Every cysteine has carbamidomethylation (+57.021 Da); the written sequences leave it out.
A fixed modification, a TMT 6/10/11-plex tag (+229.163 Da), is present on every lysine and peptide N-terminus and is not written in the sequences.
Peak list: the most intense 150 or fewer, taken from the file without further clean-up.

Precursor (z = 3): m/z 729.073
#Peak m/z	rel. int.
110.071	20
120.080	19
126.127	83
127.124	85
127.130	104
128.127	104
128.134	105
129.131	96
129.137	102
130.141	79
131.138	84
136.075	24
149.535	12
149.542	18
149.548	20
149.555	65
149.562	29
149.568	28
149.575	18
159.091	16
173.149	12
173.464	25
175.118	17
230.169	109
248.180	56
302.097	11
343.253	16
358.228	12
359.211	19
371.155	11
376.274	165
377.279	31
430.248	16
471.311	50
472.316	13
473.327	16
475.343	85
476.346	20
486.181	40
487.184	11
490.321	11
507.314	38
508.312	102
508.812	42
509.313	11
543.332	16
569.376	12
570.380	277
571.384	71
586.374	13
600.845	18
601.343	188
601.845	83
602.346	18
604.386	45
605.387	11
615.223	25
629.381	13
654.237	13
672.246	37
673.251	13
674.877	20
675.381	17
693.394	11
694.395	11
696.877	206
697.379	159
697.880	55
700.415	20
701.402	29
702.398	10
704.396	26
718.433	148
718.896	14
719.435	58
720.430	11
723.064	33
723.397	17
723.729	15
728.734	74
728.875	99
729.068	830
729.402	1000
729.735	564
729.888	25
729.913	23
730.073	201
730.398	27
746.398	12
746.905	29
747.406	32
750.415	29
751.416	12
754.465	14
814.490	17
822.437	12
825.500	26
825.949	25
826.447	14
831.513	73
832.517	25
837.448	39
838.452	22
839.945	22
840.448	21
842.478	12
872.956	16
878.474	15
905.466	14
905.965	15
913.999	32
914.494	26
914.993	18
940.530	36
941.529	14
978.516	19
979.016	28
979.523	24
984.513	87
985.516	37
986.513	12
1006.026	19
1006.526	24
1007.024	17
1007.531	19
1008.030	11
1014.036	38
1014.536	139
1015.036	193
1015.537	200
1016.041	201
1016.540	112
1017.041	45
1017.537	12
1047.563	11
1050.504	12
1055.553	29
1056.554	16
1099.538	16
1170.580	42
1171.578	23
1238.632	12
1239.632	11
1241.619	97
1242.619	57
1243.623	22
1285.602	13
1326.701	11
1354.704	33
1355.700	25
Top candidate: EAIKDADFSGWMK (fairly confident)
Modifications: only the fixed ones
Molecular formula: C91[13C]12H160N19[15N]3O27S
Intensity explained: 56%
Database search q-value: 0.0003
Source protein: Uncharacterized protein (CTHT_0052600, G0SDQ3)
Organism: Chaetomium thermophilum
Neutral mass: 2184.197 Da
Stretches of unproven order: none
Peak assignments: parent+++ isotope = 729.402; parent+++ = 729.068; parent+++ 2nd isotope = 729.735; parent+++ 3rd isotope = 730.073; b7++ = 601.343; y1 = 376.274; intact tag = 230.169; tag reporter = 128.134; tag reporter = 127.130; tag reporter = 128.127; tag reporter = 129.137; b5++ = 508.312; tag reporter = 129.131; y6 = 984.513; tag reporter = 127.124; tag reporter = 131.138; tag reporter = 126.127; b7++ isotope = 601.845; tag reporter = 130.141; b5++ isotope = 508.812; y8 = 1170.580; y5 = 837.448; y2 = 507.314; y6 isotope = 985.516; parent-H2O+++ = 723.064; y12++ = 913.999; b10++ isotope = 747.406; y1 isotope = 377.279; y4 = 750.415; b10++ = 746.905; y12++ isotope = 914.494; y8 isotope = 1171.578; y5 isotope = 838.452; b11++ = 839.945; b11++ isotope = 840.448; b8++ = 674.877; b1 = 359.211; imm. F = 120.080; y12++ 2nd isotope = 914.993; b7++ 2nd isotope = 602.346; parent-H2O+++ isotope = 723.397; y3-H2O = 675.381; imm. W = 159.091; b3 = 543.332; y7 = 1099.538; b2 = 430.248; y11++ = 878.474; parent-H2O+++ 2nd isotope = 723.729; b12++ isotope = 905.965; b12++ = 905.466; y9 = 1285.602; int IKD = 586.374; y4 isotope = 751.416; y6 2nd isotope = 986.513; int DAD = 302.097; y3 = 693.394; b5++ 2nd isotope = 509.313

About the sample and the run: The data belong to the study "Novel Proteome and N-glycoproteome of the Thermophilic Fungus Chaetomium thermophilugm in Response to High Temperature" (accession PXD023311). The sample was taken from Thermochaetoides thermophila. Protein digestion was performed with trypsin. These are HCD spectra acquired on Q Exactive Plus.